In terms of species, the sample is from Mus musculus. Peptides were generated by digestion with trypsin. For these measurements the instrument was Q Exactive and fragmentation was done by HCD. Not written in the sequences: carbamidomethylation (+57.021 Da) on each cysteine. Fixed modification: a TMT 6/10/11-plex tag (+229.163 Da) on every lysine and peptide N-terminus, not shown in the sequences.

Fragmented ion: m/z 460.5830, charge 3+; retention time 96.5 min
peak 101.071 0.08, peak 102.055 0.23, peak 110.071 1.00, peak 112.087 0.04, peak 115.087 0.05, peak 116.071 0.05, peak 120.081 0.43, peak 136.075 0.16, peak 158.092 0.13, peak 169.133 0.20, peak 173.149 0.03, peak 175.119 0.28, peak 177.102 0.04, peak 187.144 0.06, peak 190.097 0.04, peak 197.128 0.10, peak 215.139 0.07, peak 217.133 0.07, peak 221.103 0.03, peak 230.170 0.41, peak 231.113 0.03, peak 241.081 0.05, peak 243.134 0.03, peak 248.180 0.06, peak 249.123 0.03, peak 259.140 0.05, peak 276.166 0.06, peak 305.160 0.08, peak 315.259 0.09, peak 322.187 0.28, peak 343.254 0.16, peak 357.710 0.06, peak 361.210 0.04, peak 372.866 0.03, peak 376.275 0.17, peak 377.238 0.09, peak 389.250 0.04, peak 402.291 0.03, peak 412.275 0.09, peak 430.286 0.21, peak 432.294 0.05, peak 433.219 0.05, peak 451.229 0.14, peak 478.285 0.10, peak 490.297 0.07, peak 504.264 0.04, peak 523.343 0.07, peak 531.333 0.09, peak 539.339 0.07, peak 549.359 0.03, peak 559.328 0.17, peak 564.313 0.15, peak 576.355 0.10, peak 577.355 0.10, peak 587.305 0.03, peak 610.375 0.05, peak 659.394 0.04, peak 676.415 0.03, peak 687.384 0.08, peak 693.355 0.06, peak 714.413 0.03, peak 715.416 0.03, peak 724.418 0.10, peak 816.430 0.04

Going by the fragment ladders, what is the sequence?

Precursor (3+) at m/z 460.5830: neutral mass 1378.727 Da.

y series, C-terminal end first, starting from the mass of water plus a proton (19.018):
y1 175.119: +156.101 = R
y2 322.187: +147.068 = F
y3 451.229: +129.042 = E
y4 564.313: +113.084 = L/I
y5 693.355: +129.042 = E
From the final y ion to the full peptide (MH+): 686.38 = a stretch that the mass alone does not identify

Reading the b ions from the N-terminus, with a proton (1.007) as the start:
b1 343.254: +342.247 = L/I with the terminal +229.16
b2 430.286: +87.032 = S
b3 559.328: +129.042 = E
b4 687.384: +128.056 = Q
b5 816.430: +129.046 = E

The spectrum matches LSEQELEFR, whose calculated mass is 1378.730 Da. These steps cannot tell L from I.

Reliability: 99%
Identified fragments:
ion	m/z
imm. Q	101.071
imm. E	102.055
imm. R-17	112.087
imm. F	120.081
y1-17	158.092
y1	175.119
tag ion	230.170
y2-17	305.160
a1	315.259
y2	322.187
b1	343.254
a2	402.291
b2-18	412.275
b2	430.286
y3-18	433.219
y3	451.229
a3	531.333
b3	559.328
y4	564.313
a4	659.394
b4	687.384
y5	693.355
b5	816.430